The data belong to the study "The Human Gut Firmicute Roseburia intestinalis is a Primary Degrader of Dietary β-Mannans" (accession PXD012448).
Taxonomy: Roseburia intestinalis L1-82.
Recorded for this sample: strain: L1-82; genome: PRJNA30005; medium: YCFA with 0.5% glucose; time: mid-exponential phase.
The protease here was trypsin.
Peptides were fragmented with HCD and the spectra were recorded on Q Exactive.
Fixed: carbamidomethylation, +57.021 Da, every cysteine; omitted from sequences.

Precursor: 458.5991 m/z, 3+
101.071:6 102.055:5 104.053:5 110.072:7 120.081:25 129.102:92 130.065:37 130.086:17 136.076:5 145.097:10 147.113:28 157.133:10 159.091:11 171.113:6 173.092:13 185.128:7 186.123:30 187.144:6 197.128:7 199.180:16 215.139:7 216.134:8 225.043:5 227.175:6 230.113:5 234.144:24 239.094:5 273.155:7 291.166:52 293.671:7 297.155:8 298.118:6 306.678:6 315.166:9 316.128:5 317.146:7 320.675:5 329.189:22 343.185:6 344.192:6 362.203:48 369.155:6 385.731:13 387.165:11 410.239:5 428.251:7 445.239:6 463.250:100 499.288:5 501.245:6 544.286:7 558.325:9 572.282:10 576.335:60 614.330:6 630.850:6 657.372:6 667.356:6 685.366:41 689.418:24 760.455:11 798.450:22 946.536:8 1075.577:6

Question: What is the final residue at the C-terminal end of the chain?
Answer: K (lysine).

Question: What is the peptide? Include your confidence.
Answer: IGKEWALLTAGSK (0.99)

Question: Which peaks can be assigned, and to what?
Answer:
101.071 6 ?
102.055 5 imm E
104.053 5 ?
110.072 7 ?
120.081 25 ?
129.102 92 y1-H2O
130.065 37 ?
130.086 17 y1-NH3
136.076 5 ?
145.097 10 ?
147.113 28 y1
157.133 10 internal AL-CO
159.091 11 imm W
171.113 6 b2
173.092 13 y4-NH3++
185.128 7 internal AL
186.123 30 internal GK
187.144 6 internal LT-CO
197.128 7 internal LT-H2O
199.180 16 internal LL-CO
215.139 7 internal LT
216.134 8 y2-H2O
225.043 5 ?
227.175 6 internal LL
230.113 5 internal TAG
234.144 24 y2
239.094 5 ?
273.155 7 y3-H2O
291.166 52 y3
293.671 7 ?
297.155 8 internal GKE-H2O
298.118 6 internal EW-H2O
306.678 6 ?
315.166 9 internal GKE
316.128 5 internal EW
317.146 7 internal TAGS
320.675 5 ?
329.189 22 ?
343.185 6 b6++
344.192 6 y4-H2O
362.203 48 y4
369.155 6 internal EWA-H2O
385.731 13 ?
387.165 11 internal EWA
410.239 5 b4-H2O
428.251 7 b4
445.239 6 y5-H2O
463.250 100 y5
499.288 5 ?
501.245 6 internal GKEW
544.286 7 ?
558.325 9 y6-H2O
572.282 10 ?
576.335 60 y6
614.330 6 b5
630.850 6 y12++
657.372 6 a6
667.356 6 b6-H2O
685.366 41 b6
689.418 24 y7
760.455 11 y8
798.450 22 b7
946.536 8 y9
1075.577 6 y10

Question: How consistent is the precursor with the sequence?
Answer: Compared with the calculated m/z (458.5978), the error amounts to +2.9 ppm.

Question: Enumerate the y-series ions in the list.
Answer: y1, y2, y3, y4, y5, y6, y7, y8, y9, y10 and y12.

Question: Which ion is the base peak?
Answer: The ion y5 accounts for m/z 463.250: the last 5 residues (TAGSK), charge 1+.

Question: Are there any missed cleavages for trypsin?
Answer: 1 left uncut: after K3.